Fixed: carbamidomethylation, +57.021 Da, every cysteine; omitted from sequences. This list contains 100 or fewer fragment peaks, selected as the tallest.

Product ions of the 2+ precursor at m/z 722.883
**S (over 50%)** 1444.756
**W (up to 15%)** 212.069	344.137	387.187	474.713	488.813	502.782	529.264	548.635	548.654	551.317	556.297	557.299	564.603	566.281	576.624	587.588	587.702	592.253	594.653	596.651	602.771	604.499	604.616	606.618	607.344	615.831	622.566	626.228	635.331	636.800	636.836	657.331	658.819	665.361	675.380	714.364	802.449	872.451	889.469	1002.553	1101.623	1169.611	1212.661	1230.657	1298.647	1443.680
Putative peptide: DVEVLSQRLEEK (confidence 0.99)
Modified residues: none; Elemental formula: C61H105N17O23; Calculated monoisotopic mass: 1443.7569 Da; Matched intensity: 76%; Cleavages seen: 8 of 11; Protein: Myosin-10 (MYH10, Q27991); Measured neutral mass: 1443.751 Da; Stretches of unproven order: Q7-E10
Peak identities: {"y3-H2O": 387.187, "y9^2": 551.317, "b5": 556.297, "y10^2": 615.831, "y11^2": 665.361, "parent-NH3^2": 714.364, "y6": 802.449, "y7-NH3": 872.451, "y7": 889.469, "y8": 1002.553, "y9": 1101.623, "b10": 1169.611, "y10-H2O": 1212.661, "y10": 1230.657, "b11": 1298.647, "parent": 1444.756}

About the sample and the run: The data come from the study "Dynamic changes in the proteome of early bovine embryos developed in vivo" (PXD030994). Sample: Bos taurus. Digestion: trypsin. Data acquired on timsTOF Pro.